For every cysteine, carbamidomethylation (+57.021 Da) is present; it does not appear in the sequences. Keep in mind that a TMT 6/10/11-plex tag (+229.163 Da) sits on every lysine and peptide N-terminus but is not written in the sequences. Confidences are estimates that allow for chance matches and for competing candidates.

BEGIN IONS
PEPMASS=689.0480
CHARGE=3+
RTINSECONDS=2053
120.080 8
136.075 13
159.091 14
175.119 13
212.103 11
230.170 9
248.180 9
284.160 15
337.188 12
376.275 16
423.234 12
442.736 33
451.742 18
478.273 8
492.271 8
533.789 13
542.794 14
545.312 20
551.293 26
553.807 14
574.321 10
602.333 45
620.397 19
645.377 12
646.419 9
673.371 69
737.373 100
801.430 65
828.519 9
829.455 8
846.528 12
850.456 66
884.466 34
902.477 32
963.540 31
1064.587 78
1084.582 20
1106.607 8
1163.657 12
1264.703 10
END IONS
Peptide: TVDGAQTVTLLWQFTR (confidence 99%)
Mods: only the fixed ones
Elemental formula: C91[13C]4H150N23[15N]O27
Monoisotopic mass: 2064.1207 Da
Share of listed intensity explained: 72%
Source protein: KH RNA-binding domain-containing protein (CTHT_0029580, G0S8E3)
Species: Chaetomium thermophilum
Neutral mass: 2064.122 Da
Stretches of unproven order: T1-D3, F14-T15
Interpreted peaks: {"737.373": "y5", "1064.587": "y8", "673.371": "b5", "850.456": "y6", "801.430": "b6", "602.333": "b4", "884.466": "b7-H2O", "902.477": "b7", "963.540": "y7", "551.293": "y4", "545.312": "b3", "1084.582": "b9-H2O", "159.091": "immonium W", "175.119": "y1", "1163.657": "y9", "645.377": "a5", "423.234": "y3", "1264.703": "y10", "230.170": "intact tag", "120.080": "immonium F"}

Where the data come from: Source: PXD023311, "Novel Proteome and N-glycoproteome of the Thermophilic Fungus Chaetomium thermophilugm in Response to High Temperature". The analysed material came from Thermochaetoides thermophila. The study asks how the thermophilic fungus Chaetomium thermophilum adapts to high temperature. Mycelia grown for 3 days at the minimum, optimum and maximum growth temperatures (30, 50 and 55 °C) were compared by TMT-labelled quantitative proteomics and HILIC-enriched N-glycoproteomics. Sample conditions: strain: CGMCC 3.17990; material: mycelium; medium: CCM medium; time: 3 days growth; temperature: 30, 50 and 55 °C mixed in one TMT set; fraction: 8. Enzyme used for proteolysis: trypsin. Acquisition: HCD on Q Exactive Plus.